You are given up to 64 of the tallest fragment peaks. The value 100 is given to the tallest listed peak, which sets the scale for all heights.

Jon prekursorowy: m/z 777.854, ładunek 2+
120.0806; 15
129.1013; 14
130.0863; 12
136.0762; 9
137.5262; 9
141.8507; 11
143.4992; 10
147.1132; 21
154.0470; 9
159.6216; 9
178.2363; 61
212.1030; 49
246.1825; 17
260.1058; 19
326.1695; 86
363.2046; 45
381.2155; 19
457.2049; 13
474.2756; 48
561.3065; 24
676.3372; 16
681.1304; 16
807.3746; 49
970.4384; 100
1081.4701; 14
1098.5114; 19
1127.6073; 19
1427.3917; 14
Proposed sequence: [Gln->pyro-Glu]-QLTMQYMDSPMVK - confident, 99%
Matched intensity: 62% | Protein: Coiled-coil domain-containing protein AGAP005037 isoform X1 (LOC113504335, A0A7E5WNY7) | Residues: 786-798 | Taxon: Trichoplusia ni | Observed mass: 1553.693 Da
Assigned peaks: 129.1013 is y1-H2O; 130.0863 is y1-NH3; 136.0762 is Y immonium; 147.1132 is y1; 246.1825 is y2; 260.1058 is internal MQ; 326.1695 is b3; 457.2049 is b4; 474.2756 is y4; 561.3065 is y5; 676.3372 is y6; 807.3746 is y7; 970.4384 is y8; 1081.4701 is y9-NH3; 1098.5114 is y9

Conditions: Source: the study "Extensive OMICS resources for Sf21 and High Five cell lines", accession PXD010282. The study's record names Spodoptera frugiperda and Trichoplusia ni. Sample conditions: strain: High Five; material: cells; extract: tryptic peptides, high pH reversed-phase prefractionated; method: MaxQuant Andromeda peak list, HCD FTMS. enzyme=trypsin. These are deconvoluted peaks, so an ion of higher charge, the precursor included, can appear at its 1+ m/z.